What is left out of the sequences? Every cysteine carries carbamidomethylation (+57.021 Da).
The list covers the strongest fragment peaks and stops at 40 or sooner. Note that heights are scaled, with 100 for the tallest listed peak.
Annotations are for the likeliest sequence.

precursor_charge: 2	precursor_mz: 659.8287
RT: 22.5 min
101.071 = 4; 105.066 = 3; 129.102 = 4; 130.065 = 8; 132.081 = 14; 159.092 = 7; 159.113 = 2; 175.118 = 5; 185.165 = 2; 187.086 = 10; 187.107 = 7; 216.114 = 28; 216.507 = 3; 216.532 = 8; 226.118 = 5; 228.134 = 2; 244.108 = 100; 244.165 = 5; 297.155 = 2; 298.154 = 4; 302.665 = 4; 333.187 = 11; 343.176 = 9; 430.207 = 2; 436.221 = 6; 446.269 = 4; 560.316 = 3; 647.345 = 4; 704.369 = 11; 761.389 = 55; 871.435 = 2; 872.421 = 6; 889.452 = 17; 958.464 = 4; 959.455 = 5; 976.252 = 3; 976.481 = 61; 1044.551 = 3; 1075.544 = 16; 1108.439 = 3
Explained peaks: immonium Q = 101.071 | immonium W = 159.092 | internal VS-CO = 159.113 | y1 = 175.118 | internal VS = 187.107 | a2 = 216.114 | internal NL = 228.134 | b2 = 244.108 | y3 = 333.187 | b3 = 343.176 | b4 = 430.207 | y9-H2O^2+ = 436.221 | y4 = 446.269 | y5 = 560.316 | y6 = 647.345 | y7 = 704.369 | y8 = 761.389 | y9-H2O = 871.435 | y9-NH3 = 872.421 | y9 = 889.452 | y10-H2O = 958.464 | y10-NH3 = 959.455 | y10 = 976.481 | y11 = 1075.544
First choice: GWVSQGGSNLGTR [99%]
Modifications: none
Molecular formula: C55H87N19O19
Theoretical neutral mass: 1317.6426 Da
Error: +0.2 ppm
Backbone bonds with an ion: 10 of 12
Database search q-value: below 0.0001
Source protein: ATP-dependent 6-phosphofructokinase (EmuJ_001128600, A0A068YG69)
Stretches of unproven order: G1-W2, G11-T12

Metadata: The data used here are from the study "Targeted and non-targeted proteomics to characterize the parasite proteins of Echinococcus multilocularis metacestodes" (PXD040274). Biological source: Echinococcus multilocularis. Experimental condition: material: metacestode vesicle tissue; method: nanoLC C18, Q Exactive, data-dependent label-free. Digestion: trypsin. Spectra were acquired by HCD fragmentation.